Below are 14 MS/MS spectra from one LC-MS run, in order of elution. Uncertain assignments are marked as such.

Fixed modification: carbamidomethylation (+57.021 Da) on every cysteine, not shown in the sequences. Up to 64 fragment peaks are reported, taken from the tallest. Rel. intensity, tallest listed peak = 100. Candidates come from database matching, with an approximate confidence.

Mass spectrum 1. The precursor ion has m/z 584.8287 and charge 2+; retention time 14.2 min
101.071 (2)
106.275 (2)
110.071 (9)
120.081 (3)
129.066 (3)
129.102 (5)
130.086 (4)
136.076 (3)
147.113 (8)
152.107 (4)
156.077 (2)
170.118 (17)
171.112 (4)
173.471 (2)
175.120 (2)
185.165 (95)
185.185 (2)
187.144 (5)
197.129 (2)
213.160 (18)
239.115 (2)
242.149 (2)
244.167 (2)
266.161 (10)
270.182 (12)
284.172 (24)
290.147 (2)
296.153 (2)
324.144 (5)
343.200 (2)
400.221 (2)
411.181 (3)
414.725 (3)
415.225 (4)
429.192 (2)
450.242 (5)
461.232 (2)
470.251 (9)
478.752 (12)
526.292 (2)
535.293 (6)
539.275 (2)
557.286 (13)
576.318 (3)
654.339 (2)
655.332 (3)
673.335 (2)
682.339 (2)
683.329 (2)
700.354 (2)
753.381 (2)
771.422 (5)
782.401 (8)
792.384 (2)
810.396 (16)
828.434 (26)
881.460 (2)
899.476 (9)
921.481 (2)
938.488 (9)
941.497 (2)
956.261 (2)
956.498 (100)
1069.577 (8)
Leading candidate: VIGAGK[hydroxyisobutyryl]SWHK (fairly confident)
Peak annotations: 101.071 = internal GA-CO | 110.071 = Imm-H | 129.066 = internal GA | 129.102 = y1-H2O | 130.086 = y1-NH3 | 147.113 = y1 | 171.112 = internal IG | 185.165 = a2 | 213.160 = b2 | 242.149 = internal IGA | 266.161 = y2-H2O | 270.182 = b3 | 284.172 = y2 | 296.153 = internal WH-CO | 324.144 = internal WH | 343.200 = internal AGK[hydroxyisobutyryl] | 400.221 = internal GAGK[hydroxyisobutyryl] | 411.181 = internal SWH | 414.725 = y6++ | 415.225 = y6++ M+1 | 450.242 = y7++ | 470.251 = y3 | 478.752 = y8++ | 526.292 = y9-H2O++ | 535.293 = y9++ | 539.275 = y4-H2O | 557.286 = y4 | 576.318 = parent-NH3++ | 771.422 = y5 | 828.434 = y6 | 881.460 = y7-H2O | 899.476 = y7 | 938.488 = y8-H2O | 956.498 = y8 | 1069.577 = y9

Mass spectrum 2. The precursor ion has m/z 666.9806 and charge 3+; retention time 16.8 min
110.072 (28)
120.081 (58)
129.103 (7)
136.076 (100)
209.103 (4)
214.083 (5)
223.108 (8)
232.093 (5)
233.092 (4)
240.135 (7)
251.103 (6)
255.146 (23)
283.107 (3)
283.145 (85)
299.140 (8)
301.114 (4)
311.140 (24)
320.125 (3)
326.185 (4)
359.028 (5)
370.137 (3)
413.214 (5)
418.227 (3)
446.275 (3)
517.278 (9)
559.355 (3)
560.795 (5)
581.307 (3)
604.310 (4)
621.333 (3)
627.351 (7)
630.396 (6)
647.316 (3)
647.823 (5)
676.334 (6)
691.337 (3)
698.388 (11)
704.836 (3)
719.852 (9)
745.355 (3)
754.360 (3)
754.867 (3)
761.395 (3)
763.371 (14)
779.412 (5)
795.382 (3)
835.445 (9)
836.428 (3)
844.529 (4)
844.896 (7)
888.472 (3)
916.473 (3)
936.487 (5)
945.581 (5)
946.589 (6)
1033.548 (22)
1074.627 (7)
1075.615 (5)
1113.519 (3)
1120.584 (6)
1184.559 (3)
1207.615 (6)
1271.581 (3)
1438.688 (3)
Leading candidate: FYYSSGSSSPTHAK[hydroxyisobutyryl]SAHV (fairly confident)
Peak annotations: 110.072 = Imm-H | 120.081 = Imm-F | 136.076 = Imm-Y | 209.103 = internal HA | 214.083 = internal SSG-H2O | 223.108 = internal YS-CO | 232.093 = internal SSG | 233.092 = internal YS-H2O | 251.103 = internal YS | 255.146 = y2 | 283.145 = a2 | 311.140 = b2 | 326.185 = y3 | 413.214 = y4 | 418.227 = y7++ | 517.278 = y9++ | 560.795 = y10++ | 604.310 = y11++ | 627.351 = y5 | 647.823 = y12++ | 676.334 = y13++ | 698.388 = y6 | 719.852 = y14++ | 754.360 = y15-H2O++ | 754.867 = y15-H2O++ M+1 | 763.371 = y15++ | 835.445 = y7 | 844.896 = y16++ | 936.487 = y8 | 1033.548 = y9 | 1120.584 = y10 | 1207.615 = y11 | 1438.688 = y14

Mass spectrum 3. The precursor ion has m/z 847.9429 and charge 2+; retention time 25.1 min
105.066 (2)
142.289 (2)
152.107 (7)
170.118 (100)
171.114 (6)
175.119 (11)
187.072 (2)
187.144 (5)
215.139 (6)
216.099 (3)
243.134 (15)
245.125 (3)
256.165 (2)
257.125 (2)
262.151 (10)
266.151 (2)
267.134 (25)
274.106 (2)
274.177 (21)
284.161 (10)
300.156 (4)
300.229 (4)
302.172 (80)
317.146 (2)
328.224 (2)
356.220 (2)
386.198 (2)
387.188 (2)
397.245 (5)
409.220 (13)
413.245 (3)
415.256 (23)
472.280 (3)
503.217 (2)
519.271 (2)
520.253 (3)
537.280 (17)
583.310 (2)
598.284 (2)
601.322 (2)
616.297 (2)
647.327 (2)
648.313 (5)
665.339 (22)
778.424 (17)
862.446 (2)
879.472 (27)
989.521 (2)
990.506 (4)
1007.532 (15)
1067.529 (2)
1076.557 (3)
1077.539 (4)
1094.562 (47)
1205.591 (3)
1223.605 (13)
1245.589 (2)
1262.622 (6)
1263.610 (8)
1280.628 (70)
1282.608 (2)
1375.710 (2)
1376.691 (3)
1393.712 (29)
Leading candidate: SK[hydroxyisobutyryl]LGESQTLQQFSR (fairly confident)
Peak annotations: 171.114 = internal LG | 175.119 = y1 | 187.072 = internal GE | 187.144 = internal TL-CO | 215.139 = internal TL | 216.099 = internal SQ | 245.125 = y2-NH3 | 257.125 = internal QQ | 262.151 = y2 | 274.106 = internal GES | 274.177 = a2 | 284.161 = b2-H2O | 300.156 = internal LGE | 300.229 = internal K[hydroxyisobutyryl]L-CO | 302.172 = b2 | 317.146 = internal SQT | 328.224 = internal K[hydroxyisobutyryl]L | 387.188 = internal LGES | 397.245 = b3-H2O | 409.220 = y3 | 415.256 = b3 | 472.280 = b4 | 519.271 = y4-H2O | 520.253 = y4-NH3 | 537.280 = y4 | 583.310 = b5-H2O | 601.322 = b5 | 647.327 = y5-H2O | 648.313 = y5-NH3 | 665.339 = y5 | 778.424 = y6 | 862.446 = y7-NH3 | 879.472 = y7 | 989.521 = y8-H2O | 990.506 = y8-NH3 | 1007.532 = y8 | 1076.557 = y9-H2O | 1077.539 = y9-NH3 | 1094.562 = y9 | 1205.591 = y10-H2O | 1223.605 = y10 | 1262.622 = y11-H2O | 1263.610 = y11-NH3 | 1280.628 = y11 | 1375.710 = y12-H2O | 1376.691 = y12-NH3 | 1393.712 = y12

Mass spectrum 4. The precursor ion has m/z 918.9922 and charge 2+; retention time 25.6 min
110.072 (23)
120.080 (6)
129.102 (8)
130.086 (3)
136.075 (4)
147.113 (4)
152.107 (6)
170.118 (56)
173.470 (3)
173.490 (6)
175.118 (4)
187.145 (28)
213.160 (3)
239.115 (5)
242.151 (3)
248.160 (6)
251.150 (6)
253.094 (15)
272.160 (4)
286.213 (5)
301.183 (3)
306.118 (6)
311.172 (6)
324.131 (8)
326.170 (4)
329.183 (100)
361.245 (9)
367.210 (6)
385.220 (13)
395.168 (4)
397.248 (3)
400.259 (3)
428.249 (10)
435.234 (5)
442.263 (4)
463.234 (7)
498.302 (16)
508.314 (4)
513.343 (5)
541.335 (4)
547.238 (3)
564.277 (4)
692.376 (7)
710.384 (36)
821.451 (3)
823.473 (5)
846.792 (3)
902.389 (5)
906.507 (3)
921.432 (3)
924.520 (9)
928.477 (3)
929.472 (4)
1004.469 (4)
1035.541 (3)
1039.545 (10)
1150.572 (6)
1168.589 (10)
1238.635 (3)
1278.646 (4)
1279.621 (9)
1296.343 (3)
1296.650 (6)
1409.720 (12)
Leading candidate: GGK[hydroxyisobutyryl]VLQEDTLPDLHTK (fairly confident)
Peak annotations: 110.072 = Imm-H | 129.102 = y1-H2O | 130.086 = y1-NH3 | 147.113 = y1 | 213.160 = internal VL | 239.115 = internal HT | 242.151 = internal LQ | 248.160 = y2 | 251.150 = internal LH | 272.160 = internal GK[hydroxyisobutyryl] | 301.183 = a3 | 311.172 = b3-H2O | 326.170 = internal LPD | 329.183 = b3 | 367.210 = y3-H2O | 385.220 = y3 | 400.259 = a4 | 428.249 = b4 | 463.234 = internal PDLH | 498.302 = y4 | 513.343 = a5 | 541.335 = b5 | 564.277 = internal PDLHT | 692.376 = y6-H2O | 710.384 = y6 | 823.473 = y7 | 906.507 = y8-H2O | 924.520 = y8 | 1039.545 = y9 | 1150.572 = y10-H2O | 1168.589 = y10 | 1278.646 = y11-H2O | 1279.621 = y11-NH3 | 1296.650 = y11 | 1409.720 = y12

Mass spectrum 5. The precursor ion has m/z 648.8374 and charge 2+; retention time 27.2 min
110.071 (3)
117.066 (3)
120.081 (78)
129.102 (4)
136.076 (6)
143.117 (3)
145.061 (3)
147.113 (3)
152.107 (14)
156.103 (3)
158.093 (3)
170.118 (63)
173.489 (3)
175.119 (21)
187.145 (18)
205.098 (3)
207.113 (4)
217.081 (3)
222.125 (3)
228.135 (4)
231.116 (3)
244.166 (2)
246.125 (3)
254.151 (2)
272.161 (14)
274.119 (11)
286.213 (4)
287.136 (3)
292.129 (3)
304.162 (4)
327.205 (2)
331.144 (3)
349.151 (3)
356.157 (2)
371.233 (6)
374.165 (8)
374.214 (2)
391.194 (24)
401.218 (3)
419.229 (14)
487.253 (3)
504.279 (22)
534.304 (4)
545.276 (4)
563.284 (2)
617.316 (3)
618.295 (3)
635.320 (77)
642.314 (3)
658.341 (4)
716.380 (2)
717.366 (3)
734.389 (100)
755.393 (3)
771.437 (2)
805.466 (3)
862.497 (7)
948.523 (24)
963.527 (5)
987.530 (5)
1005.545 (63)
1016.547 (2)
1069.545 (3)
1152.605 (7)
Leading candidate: GSFGK[hydroxyisobutyryl]VMLSER (fairly confident)
Peak annotations: 117.066 = a2 | 120.081 = Imm-F | 145.061 = b2 | 158.093 = y1-NH3 | 175.119 = y1 | 205.098 = internal FG | 217.081 = internal SE | 231.116 = internal VM | 244.166 = internal GK[hydroxyisobutyryl]-CO | 272.161 = internal GK[hydroxyisobutyryl] | 274.119 = b3-H2O | 287.136 = y2-NH3 | 292.129 = b3 | 304.162 = y2 | 331.144 = b4-H2O | 349.151 = b4 | 371.233 = internal GK[hydroxyisobutyryl]V | 374.165 = y3-NH3 | 391.194 = y3 | 419.229 = internal FGK[hydroxyisobutyryl] | 487.253 = y4-NH3 | 504.279 = y4 | 545.276 = b5-H2O | 563.284 = b5 | 618.295 = y5-NH3 | 635.320 = y5 | 716.380 = y6-H2O | 717.366 = y6-NH3 | 734.389 = y6 | 948.523 = y7 | 987.530 = y8-H2O | 1005.545 = y8 | 1152.605 = y9

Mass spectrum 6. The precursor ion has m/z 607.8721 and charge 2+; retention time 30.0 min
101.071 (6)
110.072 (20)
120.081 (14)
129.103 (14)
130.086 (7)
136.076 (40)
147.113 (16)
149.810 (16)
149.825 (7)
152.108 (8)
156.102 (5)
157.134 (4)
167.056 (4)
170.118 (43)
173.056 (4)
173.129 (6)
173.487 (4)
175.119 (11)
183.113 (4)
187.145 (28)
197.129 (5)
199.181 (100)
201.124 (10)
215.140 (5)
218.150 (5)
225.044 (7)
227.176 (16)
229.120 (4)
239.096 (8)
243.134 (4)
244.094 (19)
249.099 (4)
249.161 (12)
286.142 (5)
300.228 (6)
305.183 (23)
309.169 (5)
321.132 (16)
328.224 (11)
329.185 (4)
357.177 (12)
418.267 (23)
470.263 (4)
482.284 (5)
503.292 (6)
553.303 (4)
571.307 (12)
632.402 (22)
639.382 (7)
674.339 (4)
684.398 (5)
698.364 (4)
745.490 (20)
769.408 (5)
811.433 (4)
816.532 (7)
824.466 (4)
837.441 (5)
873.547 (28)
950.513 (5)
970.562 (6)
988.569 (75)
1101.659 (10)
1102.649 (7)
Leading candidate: LLDGALK[hydroxyisobutyryl]LSAK (fairly confident)
Peak annotations: 129.103 = y1-H2O | 130.086 = y1-NH3 | 147.113 = y1 | 173.056 = internal DG | 199.181 = a2 | 201.124 = y2-NH3 | 218.150 = y2 | 227.176 = b2 | 229.120 = internal LD | 244.094 = internal DGA | 286.142 = internal LDG | 300.228 = internal LK[hydroxyisobutyryl]-CO | 305.183 = y3 | 328.224 = internal LK[hydroxyisobutyryl] | 357.177 = internal LDGA | 418.267 = y4 | 470.263 = b5 | 632.402 = y5 | 745.490 = y6 | 816.532 = y7 | 873.547 = y8 | 970.562 = y9-H2O | 988.569 = y9 | 1101.659 = y10

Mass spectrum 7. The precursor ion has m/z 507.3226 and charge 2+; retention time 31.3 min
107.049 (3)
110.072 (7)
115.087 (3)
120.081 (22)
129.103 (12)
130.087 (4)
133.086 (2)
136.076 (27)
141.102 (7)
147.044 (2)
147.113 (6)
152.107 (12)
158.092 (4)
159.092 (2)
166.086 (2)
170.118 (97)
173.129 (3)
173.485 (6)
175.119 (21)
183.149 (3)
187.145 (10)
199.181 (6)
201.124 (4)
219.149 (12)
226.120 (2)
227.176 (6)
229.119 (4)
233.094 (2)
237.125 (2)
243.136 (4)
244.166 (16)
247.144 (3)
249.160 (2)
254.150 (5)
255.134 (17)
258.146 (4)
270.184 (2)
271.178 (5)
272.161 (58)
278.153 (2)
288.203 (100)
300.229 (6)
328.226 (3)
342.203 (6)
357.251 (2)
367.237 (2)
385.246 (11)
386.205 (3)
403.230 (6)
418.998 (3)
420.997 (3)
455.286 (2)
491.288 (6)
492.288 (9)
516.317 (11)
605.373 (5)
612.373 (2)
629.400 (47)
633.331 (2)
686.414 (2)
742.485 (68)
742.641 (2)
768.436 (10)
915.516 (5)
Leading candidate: GK[hydroxyisobutyryl]ILIDIR (fairly confident)
Peak annotations: 158.092 = y1-NH3 | 175.119 = y1 | 199.181 = internal IL-CO | 201.124 = internal ID-CO | 227.176 = internal IL | 229.119 = internal ID | 244.166 = a2 | 254.150 = b2-H2O | 255.134 = b2-NH3 | 271.178 = y2-NH3 | 272.161 = b2 | 288.203 = y2 | 300.229 = internal K[hydroxyisobutyryl]I-CO | 328.226 = internal K[hydroxyisobutyryl]I | 342.203 = internal LID | 357.251 = a3 | 367.237 = b3-H2O | 385.246 = b3 | 386.205 = y3-NH3 | 403.230 = y3 | 455.286 = internal ILID | 516.317 = y4 | 612.373 = y5-NH3 | 629.400 = y5 | 742.485 = y6

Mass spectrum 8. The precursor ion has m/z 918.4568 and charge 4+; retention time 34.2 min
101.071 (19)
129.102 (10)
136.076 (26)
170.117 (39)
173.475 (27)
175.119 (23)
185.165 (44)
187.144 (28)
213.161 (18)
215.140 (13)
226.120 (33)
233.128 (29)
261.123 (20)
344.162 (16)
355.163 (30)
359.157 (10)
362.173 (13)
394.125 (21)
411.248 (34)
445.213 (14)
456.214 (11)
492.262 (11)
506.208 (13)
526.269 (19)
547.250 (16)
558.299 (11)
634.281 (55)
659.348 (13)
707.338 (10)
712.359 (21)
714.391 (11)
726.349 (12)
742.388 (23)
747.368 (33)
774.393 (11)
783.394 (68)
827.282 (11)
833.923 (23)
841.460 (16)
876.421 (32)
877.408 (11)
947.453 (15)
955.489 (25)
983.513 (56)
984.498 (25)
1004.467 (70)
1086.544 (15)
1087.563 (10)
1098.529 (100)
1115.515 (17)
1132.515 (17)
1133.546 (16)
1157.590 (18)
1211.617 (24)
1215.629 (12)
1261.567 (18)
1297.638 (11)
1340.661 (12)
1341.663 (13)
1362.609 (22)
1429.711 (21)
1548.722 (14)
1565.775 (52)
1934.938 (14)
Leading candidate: IVQTYHVNMAGTNPYTTITPQEIN[Deamidated]GK[hydroxyisobutyryl]WDHVR (tentative)
Peak annotations: 101.071 = Imm-Q | 136.076 = Imm-Y | 175.119 = y1 | 185.165 = a2 | 187.144 = internal TI-CO | 213.161 = b2 | 215.140 = internal TI | 226.120 = internal PQ | 233.128 = internal PY-CO | 261.123 = internal PY | 344.162 = internal PYT-H2O | 355.163 = internal PQE | 362.173 = internal PYT | 411.248 = y3 | 492.262 = y7++ | 526.269 = y4 | 712.359 = y5 | 714.391 = a6 | 726.349 = y11-NH3++ | 742.388 = b6 | 774.393 = y12-H2O++ | 783.394 = y12++ | 833.923 = y13++ | 841.460 = b7 | 955.489 = b8 | 983.513 = y7 | 1086.544 = b9 | 1098.529 = y8 | 1157.590 = b10 | 1211.617 = y9 | 1297.638 = b12-H2O | 1340.661 = y10 | 1341.663 = y10 M+1 | 1429.711 = b13 | 1548.722 = y12-NH3 | 1565.775 = y12

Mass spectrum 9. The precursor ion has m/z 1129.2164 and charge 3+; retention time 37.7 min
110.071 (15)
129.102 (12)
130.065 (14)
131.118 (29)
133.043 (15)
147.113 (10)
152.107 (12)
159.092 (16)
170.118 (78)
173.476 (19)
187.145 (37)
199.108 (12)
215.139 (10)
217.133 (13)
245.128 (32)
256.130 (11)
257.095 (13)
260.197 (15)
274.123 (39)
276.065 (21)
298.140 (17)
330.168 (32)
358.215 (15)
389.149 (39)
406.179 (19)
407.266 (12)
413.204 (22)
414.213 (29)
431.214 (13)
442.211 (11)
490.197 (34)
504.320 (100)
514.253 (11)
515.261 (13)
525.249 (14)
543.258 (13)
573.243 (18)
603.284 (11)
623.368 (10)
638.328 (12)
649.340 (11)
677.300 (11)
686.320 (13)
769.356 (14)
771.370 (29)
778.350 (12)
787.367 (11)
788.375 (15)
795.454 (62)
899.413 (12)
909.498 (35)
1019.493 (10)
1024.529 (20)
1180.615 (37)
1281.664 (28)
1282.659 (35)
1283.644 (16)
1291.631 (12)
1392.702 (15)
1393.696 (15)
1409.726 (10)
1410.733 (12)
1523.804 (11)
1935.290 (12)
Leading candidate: LCDK[hydroxyisobutyryl]TTPTGWTLDQCIQTGVDNPGHPFIK (fairly confident)
Peak annotations: 110.071 = Imm-H | 129.102 = y1-H2O | 133.043 = Imm-C(cam) | 147.113 = y1 | 159.092 = Imm-W | 256.130 = internal PTG | 260.197 = y2 | 274.123 = b2 | 330.168 = internal TLD | 358.215 = internal PFI | 389.149 = b3 | 407.266 = y3 | 413.204 = internal DK[hydroxyisobutyryl]T-H2O | 431.214 = internal DK[hydroxyisobutyryl]T | 442.211 = internal PTGW | 490.197 = internal CDK[hydroxyisobutyryl] | 504.320 = y4 | 543.258 = internal PTGWT | 603.284 = b4 | 686.320 = b5-H2O | 787.367 = b6-H2O | 788.375 = b13++ | 795.454 = y7 | 909.498 = y8 | 1024.529 = y9 | 1180.615 = y11 | 1281.664 = y12 | 1282.659 = y12 M+1 | 1392.702 = y13-NH3 | 1393.696 = y13-NH3 M+1 | 1409.726 = y13 | 1410.733 = y13 M+1

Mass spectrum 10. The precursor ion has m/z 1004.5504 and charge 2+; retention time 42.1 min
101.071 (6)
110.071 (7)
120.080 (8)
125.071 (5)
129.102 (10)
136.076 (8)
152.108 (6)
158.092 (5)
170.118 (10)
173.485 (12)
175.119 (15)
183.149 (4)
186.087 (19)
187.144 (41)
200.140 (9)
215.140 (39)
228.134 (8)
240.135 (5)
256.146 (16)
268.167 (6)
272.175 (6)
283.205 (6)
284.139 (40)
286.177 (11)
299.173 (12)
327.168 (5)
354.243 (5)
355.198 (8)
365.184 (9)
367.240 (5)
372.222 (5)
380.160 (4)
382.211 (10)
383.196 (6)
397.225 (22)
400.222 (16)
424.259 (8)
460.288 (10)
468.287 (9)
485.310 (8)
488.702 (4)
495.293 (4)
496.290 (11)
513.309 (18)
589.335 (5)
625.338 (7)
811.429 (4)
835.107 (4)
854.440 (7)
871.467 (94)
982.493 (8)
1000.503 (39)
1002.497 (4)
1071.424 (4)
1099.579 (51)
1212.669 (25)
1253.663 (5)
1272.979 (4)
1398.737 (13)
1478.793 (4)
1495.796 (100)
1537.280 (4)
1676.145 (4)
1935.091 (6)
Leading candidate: TLANLPWIVEPGQEAK[hydroxyisobutyryl]R (fairly confident)
Peak annotations: 101.071 = Imm-Q | 158.092 = y1-NH3 | 175.119 = y1 | 186.087 = internal AN | 187.144 = a2 | 200.140 = internal NL-CO | 215.140 = b2 | 228.134 = internal NL | 256.146 = internal PW-CO | 268.167 = b3-H2O | 284.139 = internal PW | 286.177 = b3 | 299.173 = internal LAN | 372.222 = y2-NH3 | 382.211 = b4-H2O | 383.196 = b4-NH3 | 397.225 = internal LPW | 400.222 = b4 | 460.288 = y3 | 485.310 = a5 | 495.293 = b5-H2O | 496.290 = internal PWIV | 513.309 = b5 | 589.335 = y4 | 625.338 = internal PWIVE | 854.440 = y7-NH3 | 871.467 = y7 | 982.493 = y8-H2O | 1000.503 = y8 | 1099.579 = y9 | 1212.669 = y10 | 1398.737 = y11 | 1478.793 = y12-NH3 | 1495.796 = y12

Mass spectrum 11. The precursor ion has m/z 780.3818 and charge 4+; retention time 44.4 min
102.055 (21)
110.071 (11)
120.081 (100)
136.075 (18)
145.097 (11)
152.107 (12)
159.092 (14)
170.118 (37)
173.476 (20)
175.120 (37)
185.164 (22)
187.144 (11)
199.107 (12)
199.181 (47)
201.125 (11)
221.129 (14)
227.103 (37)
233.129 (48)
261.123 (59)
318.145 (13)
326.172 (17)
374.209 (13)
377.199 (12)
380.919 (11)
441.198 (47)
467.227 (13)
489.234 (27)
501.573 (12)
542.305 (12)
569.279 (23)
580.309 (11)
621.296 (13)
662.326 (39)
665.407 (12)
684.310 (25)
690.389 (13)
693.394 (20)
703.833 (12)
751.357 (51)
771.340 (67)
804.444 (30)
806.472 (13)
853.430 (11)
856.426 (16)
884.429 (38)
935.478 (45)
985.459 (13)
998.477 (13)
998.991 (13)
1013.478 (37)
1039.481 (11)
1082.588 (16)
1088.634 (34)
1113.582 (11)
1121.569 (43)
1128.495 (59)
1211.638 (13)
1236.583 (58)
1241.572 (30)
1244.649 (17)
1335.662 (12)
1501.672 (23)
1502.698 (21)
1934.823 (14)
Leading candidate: LIK[hydroxyisobutyryl]DHLFEESTFAPYIDELSDEQHR (fairly confident)
Peak annotations: 102.055 = Imm-E | 110.071 = Imm-H | 120.081 = Imm-F | 136.075 = Imm-Y | 175.120 = y1 | 199.181 = a2 | 201.125 = internal LS | 233.129 = internal PY-CO | 261.123 = internal PY | 374.209 = internal PYI | 467.227 = internal K[hydroxyisobutyryl]DH | 489.234 = internal PYID | 569.279 = y4 | 580.309 = internal IK[hydroxyisobutyryl]DH | 621.296 = y10++ | 684.310 = y5 | 693.394 = b5 | 751.357 = y12++ | 771.340 = y6 | 806.472 = b6 | 884.429 = y7 | 1013.478 = y8 | 1082.588 = b8 | 1128.495 = y9 | 1211.638 = b9 | 1241.572 = y10 | 1501.672 = y12

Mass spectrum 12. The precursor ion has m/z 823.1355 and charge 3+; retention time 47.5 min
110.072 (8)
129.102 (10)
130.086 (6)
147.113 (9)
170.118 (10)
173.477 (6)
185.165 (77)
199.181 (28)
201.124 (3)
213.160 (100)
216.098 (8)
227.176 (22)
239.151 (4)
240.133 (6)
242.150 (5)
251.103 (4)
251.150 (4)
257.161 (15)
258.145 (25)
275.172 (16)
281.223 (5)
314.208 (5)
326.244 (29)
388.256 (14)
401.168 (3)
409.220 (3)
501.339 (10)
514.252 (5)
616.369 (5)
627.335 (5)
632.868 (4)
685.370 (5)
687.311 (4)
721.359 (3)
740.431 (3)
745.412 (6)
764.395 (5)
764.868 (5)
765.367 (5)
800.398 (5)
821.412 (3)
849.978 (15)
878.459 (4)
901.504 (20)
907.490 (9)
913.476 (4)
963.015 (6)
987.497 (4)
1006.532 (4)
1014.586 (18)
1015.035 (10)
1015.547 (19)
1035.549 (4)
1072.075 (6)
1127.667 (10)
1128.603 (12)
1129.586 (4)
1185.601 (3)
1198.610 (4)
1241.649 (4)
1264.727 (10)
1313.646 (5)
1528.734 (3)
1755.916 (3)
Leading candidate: VLLLSQDYGK[hydroxyisobutyryl]HLLGVEDLLQK (fairly confident)
Peak annotations: 110.072 = Imm-H | 129.102 = y1-H2O | 130.086 = y1-NH3 | 147.113 = y1 | 185.165 = a2 | 199.181 = internal LL-CO | 201.124 = internal LS | 213.160 = b2 | 216.098 = internal SQ | 227.176 = internal LL | 242.150 = internal LQ | 251.150 = internal HL | 257.161 = y2-H2O | 258.145 = y2-NH3 | 275.172 = y2 | 314.208 = internal LLS | 326.244 = b3 | 388.256 = y3 | 401.168 = internal GVED | 409.220 = internal GK[hydroxyisobutyryl]H | 501.339 = y4 | 616.369 = y5 | 632.868 = y11++ | 745.412 = y6 | 849.978 = y14++ | 901.504 = y8 | 907.490 = y15++ | 963.015 = y16-NH3++ | 1014.586 = y9 | 1015.035 = y17++ | 1127.667 = y10 | 1264.727 = y11

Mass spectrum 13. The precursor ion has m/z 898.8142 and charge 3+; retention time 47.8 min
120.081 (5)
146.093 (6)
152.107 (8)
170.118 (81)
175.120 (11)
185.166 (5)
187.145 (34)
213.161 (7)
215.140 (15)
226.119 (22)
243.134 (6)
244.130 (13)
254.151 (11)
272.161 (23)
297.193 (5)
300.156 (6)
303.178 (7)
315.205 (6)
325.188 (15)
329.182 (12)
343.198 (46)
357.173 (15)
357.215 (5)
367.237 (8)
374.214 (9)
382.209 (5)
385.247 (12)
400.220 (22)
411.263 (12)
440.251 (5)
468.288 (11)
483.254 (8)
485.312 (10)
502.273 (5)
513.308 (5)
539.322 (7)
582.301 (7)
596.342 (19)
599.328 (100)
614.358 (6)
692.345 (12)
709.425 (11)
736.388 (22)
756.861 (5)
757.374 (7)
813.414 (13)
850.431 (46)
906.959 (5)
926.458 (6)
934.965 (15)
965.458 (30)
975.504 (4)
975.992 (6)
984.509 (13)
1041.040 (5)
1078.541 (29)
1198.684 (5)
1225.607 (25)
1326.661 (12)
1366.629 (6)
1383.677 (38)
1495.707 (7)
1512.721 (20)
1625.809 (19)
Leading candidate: AGK[hydroxyisobutyryl]GLTIVGSVLEGTFLDNHPQAQR (fairly confident)
Peak annotations: 120.081 = Imm-F | 175.120 = y1 | 185.166 = internal IV-CO | 187.145 = internal LT-CO | 213.161 = internal IV | 215.140 = internal LT | 226.119 = internal PQ | 243.134 = internal LE | 244.130 = internal VGS | 272.161 = internal GK[hydroxyisobutyryl] | 300.156 = internal LEG | 303.178 = y2 | 315.205 = a3 | 325.188 = b3-H2O | 329.182 = internal GK[hydroxyisobutyryl]G | 343.198 = b3 | 357.215 = internal IVGS | 374.214 = y3 | 382.209 = b4-H2O | 385.247 = internal K[hydroxyisobutyryl]GL | 400.220 = b4 | 485.312 = a5 | 502.273 = y4 | 513.308 = b5 | 582.301 = y5-NH3 | 596.342 = b6-H2O | 599.328 = y5 | 614.358 = b6 | 692.345 = y12++ | 709.425 = b7-H2O | 736.388 = y6 | 756.861 = y13++ | 813.414 = y14++ | 850.431 = y7 | 926.458 = y17-NH3++ | 934.965 = y17++ | 965.458 = y8 | 975.504 = y18-H2O++ | 975.992 = y18-NH3++ | 984.509 = y18++ | 1041.040 = y19++ | 1078.541 = y9 | 1225.607 = y10 | 1326.661 = y11 | 1383.677 = y12 | 1495.707 = y13-NH3 | 1512.721 = y13 | 1625.809 = y14

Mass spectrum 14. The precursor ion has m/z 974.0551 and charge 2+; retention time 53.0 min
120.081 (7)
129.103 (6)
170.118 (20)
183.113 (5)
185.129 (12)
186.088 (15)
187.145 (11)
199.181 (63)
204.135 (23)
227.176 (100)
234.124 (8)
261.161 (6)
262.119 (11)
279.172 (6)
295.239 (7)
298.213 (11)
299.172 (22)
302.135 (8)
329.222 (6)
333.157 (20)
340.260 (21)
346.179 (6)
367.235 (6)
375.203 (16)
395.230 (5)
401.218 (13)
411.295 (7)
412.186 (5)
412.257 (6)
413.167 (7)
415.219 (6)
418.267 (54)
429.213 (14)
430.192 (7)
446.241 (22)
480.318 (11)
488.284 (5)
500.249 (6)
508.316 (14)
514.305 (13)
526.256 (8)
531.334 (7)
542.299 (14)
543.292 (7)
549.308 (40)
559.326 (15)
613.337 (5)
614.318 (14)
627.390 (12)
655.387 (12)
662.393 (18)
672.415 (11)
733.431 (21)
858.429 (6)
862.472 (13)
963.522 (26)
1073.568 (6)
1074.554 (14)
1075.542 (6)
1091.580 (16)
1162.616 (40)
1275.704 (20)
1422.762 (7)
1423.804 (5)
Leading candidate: ILLANFLAQTEALMK[hydroxyisobutyryl]GK (fairly confident)
Peak annotations: 120.081 = Imm-F | 129.103 = y1-H2O | 185.129 = internal LA | 186.088 = internal AN | 199.181 = a2 | 204.135 = y2 | 227.176 = b2 | 234.124 = internal NF-CO | 261.161 = internal FL | 262.119 = internal NF | 298.213 = internal LLA | 299.172 = internal LAN | 302.135 = internal TEA | 333.157 = internal ANF | 340.260 = b3 | 346.179 = internal MK[hydroxyisobutyryl] | 375.203 = internal NFL | 411.295 = b4 | 412.257 = internal LLAN | 415.219 = internal TEAL | 418.267 = y3 | 430.192 = internal AQTE | 446.241 = internal LANF | 508.316 = b5-NH3 | 549.308 = y4 | 655.387 = b6-NH3 | 662.393 = y5 | 672.415 = b6 | 733.431 = y6 | 862.472 = y7 | 963.522 = y8 | 1073.568 = y9-H2O | 1074.554 = y9-NH3 | 1091.580 = y9 | 1162.616 = y10 | 1275.704 = y11 | 1422.762 = y12

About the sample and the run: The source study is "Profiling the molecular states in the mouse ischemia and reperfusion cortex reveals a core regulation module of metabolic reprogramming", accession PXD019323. Source organism: Mus musculus. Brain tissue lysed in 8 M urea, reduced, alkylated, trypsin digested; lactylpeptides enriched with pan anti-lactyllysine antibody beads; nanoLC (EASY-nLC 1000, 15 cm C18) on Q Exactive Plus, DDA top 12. Enzyme used for proteolysis: trypsin. Precursors were fragmented using HCD; instrument: Q Exactive Plus.